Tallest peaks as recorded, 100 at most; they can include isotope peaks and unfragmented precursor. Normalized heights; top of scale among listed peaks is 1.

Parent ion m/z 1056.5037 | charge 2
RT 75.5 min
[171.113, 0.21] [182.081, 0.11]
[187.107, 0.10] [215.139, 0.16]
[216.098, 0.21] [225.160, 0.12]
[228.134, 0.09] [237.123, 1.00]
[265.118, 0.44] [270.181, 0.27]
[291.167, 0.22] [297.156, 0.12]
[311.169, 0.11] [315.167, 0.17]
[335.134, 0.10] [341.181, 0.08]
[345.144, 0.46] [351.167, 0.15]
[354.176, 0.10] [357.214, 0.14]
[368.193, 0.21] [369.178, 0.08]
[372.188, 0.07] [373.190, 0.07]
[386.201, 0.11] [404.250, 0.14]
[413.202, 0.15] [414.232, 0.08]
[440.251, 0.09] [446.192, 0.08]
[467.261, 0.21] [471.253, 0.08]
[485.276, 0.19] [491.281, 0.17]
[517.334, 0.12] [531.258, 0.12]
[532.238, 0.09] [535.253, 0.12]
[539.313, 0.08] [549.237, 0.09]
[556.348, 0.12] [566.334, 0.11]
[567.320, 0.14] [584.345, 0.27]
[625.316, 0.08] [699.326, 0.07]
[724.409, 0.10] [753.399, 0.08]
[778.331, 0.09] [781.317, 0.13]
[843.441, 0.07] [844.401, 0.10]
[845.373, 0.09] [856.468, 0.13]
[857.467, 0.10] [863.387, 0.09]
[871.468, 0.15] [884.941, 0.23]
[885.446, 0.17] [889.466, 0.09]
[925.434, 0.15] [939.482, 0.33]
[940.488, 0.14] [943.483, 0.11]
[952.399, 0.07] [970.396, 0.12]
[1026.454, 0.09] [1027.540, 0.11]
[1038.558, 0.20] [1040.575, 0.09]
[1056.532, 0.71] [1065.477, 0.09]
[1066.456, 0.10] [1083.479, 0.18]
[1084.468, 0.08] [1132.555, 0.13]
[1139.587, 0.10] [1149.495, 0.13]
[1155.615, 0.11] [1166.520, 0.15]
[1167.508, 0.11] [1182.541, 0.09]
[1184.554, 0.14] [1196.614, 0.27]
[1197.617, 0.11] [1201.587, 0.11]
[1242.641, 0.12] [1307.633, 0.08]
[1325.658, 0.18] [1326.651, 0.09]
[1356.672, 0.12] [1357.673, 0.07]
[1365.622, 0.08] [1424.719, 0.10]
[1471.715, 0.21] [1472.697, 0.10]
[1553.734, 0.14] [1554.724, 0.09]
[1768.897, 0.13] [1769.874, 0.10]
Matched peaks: 182.081 y1 +Y, 345.144 y2 +Y, 446.192 y3 +T, 171.113 b2 +GI, 270.181 b3 +V, 357.214 b4 +S, 485.276 b5 +Q, 584.345 b6 +V, 889.466 b9 +GTF, 1132.555 b11 +NE, 1553.734 b15, 467.261 b5-H2O, 566.334 b6-H2O, 567.320 b6-NH3, 724.409 b8-H2O, 871.468 b9-H2O, 1201.587 b12-H2O, 1365.622 b13-NH3, 556.348 a6, 297.156 int(VSQ-H2O), 315.167 int(VSQ), 335.134 int(YGN), 372.188 int(SQVG), 386.201 int(QVGT), 414.232 int(VSQV), 1554.724 b15 13C
Best match: GIVSQVGTFNESYGNITYY (secure)
Calculated mass: 2110.9848 Da | Matched intensity: 26% | Bond coverage: 11 of 18 | From protein: Putative lipoprotein (PBR_1847, D8DUU4) | Taxon: Segatella baroniae | Measured neutral mass: 2110.993 Da

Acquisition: The sample derives from Segatella baroniae B14. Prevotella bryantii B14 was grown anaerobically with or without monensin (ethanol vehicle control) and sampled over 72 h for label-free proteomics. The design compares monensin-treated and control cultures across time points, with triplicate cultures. Sample details: strain: B14; material: cells; medium: M2-B. The protein sample was treated with trypsin for digestion. MS/MS on Q Exactive HF, fragmentation by HCD.